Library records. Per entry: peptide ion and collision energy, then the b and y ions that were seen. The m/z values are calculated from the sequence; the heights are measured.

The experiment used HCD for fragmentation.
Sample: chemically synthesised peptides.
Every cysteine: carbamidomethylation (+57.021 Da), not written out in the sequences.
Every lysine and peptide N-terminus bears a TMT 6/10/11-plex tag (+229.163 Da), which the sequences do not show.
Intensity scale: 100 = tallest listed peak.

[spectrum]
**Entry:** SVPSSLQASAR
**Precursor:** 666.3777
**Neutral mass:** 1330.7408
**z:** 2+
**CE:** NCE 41
│ Product m/z │ I(rel) │ assignment │
│ 175.119 │ 45.0 │ y1 │
│ 246.156 │ 6.0 │ y2 │
│ 317.202 │ 100.0 │ b1 │
│ 333.188 │ 6.0 │ y3 │
│ 404.225 │ 9.0 │ y4 │
│ 416.271 │ 49.0 │ b2 │
│ 458.746 │ 1.0 │ y9++ │
│ 532.284 │ 6.0 │ y5 │
│ 600.355 │ 10.0 │ b4 │
│ 645.368 │ 6.0 │ y6 │
│ 687.387 │ 44.0 │ b5 │
│ 732.400 │ 8.0 │ y7 │
│ 800.472 │ 20.0 │ b6 │
│ 819.432 │ 11.0 │ y8 │
│ 916.485 │ 84.0 │ y9 │
│ 928.530 │ 9.0 │ b7 │
│ 999.567 │ 3.0 │ b8 │
│ 1015.553 │ 16.0 │ y10 │
│ 1086.599 │ 3.0 │ b9 │

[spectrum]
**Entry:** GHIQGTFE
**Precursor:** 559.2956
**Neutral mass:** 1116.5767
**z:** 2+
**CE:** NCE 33
│ Product m/z │ I(rel) │ assignment │
│ 148.060 │ 14.3 │ y1 │
│ 295.129 │ 83.7 │ y2 │
│ 333.200 │ 85.7 │ b4++ │
│ 361.711 │ 93.9 │ b5++ │
│ 396.177 │ 4.1 │ y3 │
│ 412.235 │ 85.7 │ b6++ │
│ 424.251 │ 100.0 │ b2 │
│ 453.198 │ 8.2 │ y4 │
│ 485.769 │ 14.3 │ b7++ │
│ 537.335 │ 85.7 │ b3 │
│ 581.257 │ 8.2 │ y5 │
│ 665.393 │ 67.3 │ b4 │
│ 722.415 │ 24.5 │ b5 │
│ 823.462 │ 32.6 │ b6 │

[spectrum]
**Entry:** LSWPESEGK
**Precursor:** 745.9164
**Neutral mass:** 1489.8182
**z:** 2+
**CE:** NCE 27
│ Product m/z │ I(rel) │ assignment │
│ 343.254 │ 63.0 │ b1 │
│ 376.276 │ 7.0 │ y1 │
│ 430.286 │ 50.0 │ b2 │
│ 433.297 │ 31.0 │ y2 │
│ 438.237 │ 7.0 │ y6++ │
│ 531.277 │ 3.0 │ y7++ │
│ 562.340 │ 6.0 │ y3 │
│ 616.366 │ 73.0 │ b3 │
│ 649.372 │ 21.0 │ y4 │
│ 778.414 │ 5.0 │ y5 │
│ 842.461 │ 12.0 │ b5 │
│ 875.467 │ 100.0 │ y6 │
│ 929.493 │ 3.0 │ b6 │
│ 1058.536 │ 11.0 │ b7 │
│ 1061.547 │ 16.0 │ y7 │
│ 1148.578 │ 25.0 │ y8 │

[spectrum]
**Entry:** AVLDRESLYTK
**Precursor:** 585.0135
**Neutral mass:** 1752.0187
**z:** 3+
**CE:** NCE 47
│ Product m/z │ I(rel) │ assignment │
│ 301.207 │ 88.0 │ b1 │
│ 376.276 │ 69.0 │ y1 │
│ 392.748 │ 14.0 │ b5++ │
│ 400.276 │ 100.0 │ b2 │
│ 457.269 │ 4.0 │ b6++ │
│ 477.323 │ 76.0 │ y2 │
│ 485.276 │ 2.0 │ y6++ │
│ 500.785 │ 5.0 │ b7++ │
│ 513.360 │ 49.0 │ b3 │
│ 557.327 │ 3.0 │ b8++ │
│ 563.327 │ 14.0 │ y7++ │
│ 620.840 │ 3.0 │ y8++ │
│ 628.387 │ 72.0 │ b4 │
│ 638.859 │ 3.0 │ b9++ │
│ 640.387 │ 52.0 │ y3 │
│ 677.382 │ 2.0 │ y9++ │
│ 726.917 │ 3.0 │ y10++ │
│ 753.471 │ 8.0 │ y4 │
│ 840.503 │ 13.0 │ y5 │
│ 913.530 │ 3.0 │ b6 │
│ 969.545 │ 11.0 │ y6 │
│ 1000.562 │ 2.0 │ b7 │
│ 1240.673 │ 5.0 │ y8 │

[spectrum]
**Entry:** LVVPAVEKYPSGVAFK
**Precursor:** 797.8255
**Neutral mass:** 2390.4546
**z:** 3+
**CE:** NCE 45
│ Product m/z │ I(rel) │ assignment │
│ 343.254 │ 100.0 │ b1 │
│ 376.276 │ 24.0 │ y1 │
│ 442.323 │ 91.0 │ b2 │
│ 523.344 │ 19.0 │ y2 │
│ 541.391 │ 44.0 │ b3 │
│ 549.313 │ 2.0 │ y8++ │
│ 594.381 │ 18.0 │ y3 │
│ 638.444 │ 1.0 │ b4 │
│ 647.929 │ 3.0 │ b8++ │
│ 693.450 │ 3.0 │ y4 │
│ 709.481 │ 9.0 │ b5 │
│ 727.942 │ 2.0 │ y9++ │
│ 729.460 │ 2.0 │ b9++ │
│ 750.471 │ 8.0 │ y5 │
│ 792.464 │ 2.0 │ y10++ │
│ 808.549 │ 4.0 │ b6 │
│ 837.503 │ 6.0 │ y6 │
│ 926.043 │ 2.0 │ y13++ │
│ 934.556 │ 29.0 │ y7 │
│ 937.592 │ 4.0 │ b7 │
│ 1097.619 │ 6.0 │ y8 │

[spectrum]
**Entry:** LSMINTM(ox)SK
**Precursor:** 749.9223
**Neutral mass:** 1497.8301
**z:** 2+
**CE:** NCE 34
│ Product m/z │ I(rel) │ assignment │
│ 343.254 │ 100.0 │ b1 │
│ 376.276 │ 48.0 │ y1 │
│ 430.286 │ 70.0 │ b2 │
│ 463.308 │ 44.0 │ y2 │
│ 561.327 │ 79.0 │ b3 │
│ 610.343 │ 9.0 │ y3 │
│ 674.411 │ 71.0 │ b4 │
│ 711.391 │ 10.0 │ y4 │
│ 788.454 │ 35.0 │ b5 │
│ 825.434 │ 21.0 │ y5 │
│ 889.501 │ 22.0 │ b6 │
│ 938.518 │ 7.0 │ y6 │
│ 1036.537 │ 4.0 │ b7 │
│ 1069.558 │ 6.0 │ y7 │
│ 1156.590 │ 14.0 │ y8 │

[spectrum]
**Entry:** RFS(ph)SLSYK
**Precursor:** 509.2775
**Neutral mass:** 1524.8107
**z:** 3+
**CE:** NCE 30
│ Product m/z │ I(rel) │ assignment │
│ 193.639 │ 8.0 │ b1++ │
│ 267.173 │ 6.0 │ b2++ │
│ 270.173 │ 6.0 │ y2++ │
│ 313.689 │ 3.0 │ y3++ │
│ 350.673 │ 32.0 │ b3++ │
│ 370.231 │ 3.0 │ y4++ │
│ 376.276 │ 39.0 │ y1 │
│ 394.189 │ 10.0 │ b4++ │
│ 450.731 │ 37.0 │ b5++ │
│ 494.247 │ 15.0 │ b6++ │
│ 539.339 │ 65.0 │ y2 │
│ 575.778 │ 3.0 │ b7++ │
│ 626.371 │ 100.0 │ y3 │
│ 739.455 │ 12.0 │ y4 │
│ 826.487 │ 23.0 │ y5 │

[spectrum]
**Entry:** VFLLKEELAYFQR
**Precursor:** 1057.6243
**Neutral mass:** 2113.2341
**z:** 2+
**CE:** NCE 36
│ Product m/z │ I(rel) │ assignment │
│ 175.119 │ 33.0 │ y1 │
│ 329.239 │ 100.0 │ b1 │
│ 450.246 │ 20.0 │ y3 │
│ 476.307 │ 73.0 │ b2 │
│ 589.391 │ 77.0 │ b3 │
│ 613.309 │ 20.0 │ y4 │
│ 659.413 │ 21.0 │ b7++ │
│ 684.346 │ 18.0 │ y5 │
│ 702.475 │ 30.0 │ b4 │
│ 751.473 │ 87.0 │ b9++ │
│ 797.430 │ 60.0 │ y6 │
│ 893.509 │ 78.0 │ y12++ │
│ 926.473 │ 30.0 │ y7 │
│ 970.568 │ 19.0 │ b12++ │
│ 1055.516 │ 30.0 │ y8 │
│ 1317.818 │ 23.0 │ b7 │
│ 1412.774 │ 26.0 │ y9 │
│ 1525.858 │ 23.0 │ y10 │
│ 1786.010 │ 60.0 │ y12 │
│ 1940.130 │ 20.0 │ b12 │

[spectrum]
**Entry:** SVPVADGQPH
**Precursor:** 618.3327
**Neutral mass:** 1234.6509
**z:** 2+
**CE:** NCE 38
│ Product m/z │ I(rel) │ assignment │
│ 156.077 │ 81.0 │ y1 │
│ 253.130 │ 100.0 │ y2 │
│ 317.202 │ 38.0 │ b1 │
│ 416.271 │ 83.0 │ b2 │
│ 438.210 │ 4.0 │ y4 │
│ 513.323 │ 6.0 │ b3 │
│ 612.392 │ 31.0 │ b4 │
│ 624.274 │ 2.0 │ y6 │
│ 683.429 │ 17.0 │ b5 │
│ 798.456 │ 27.0 │ b6 │
│ 820.395 │ 2.0 │ y8 │
│ 855.477 │ 16.0 │ b7 │
│ 983.536 │ 20.0 │ b8 │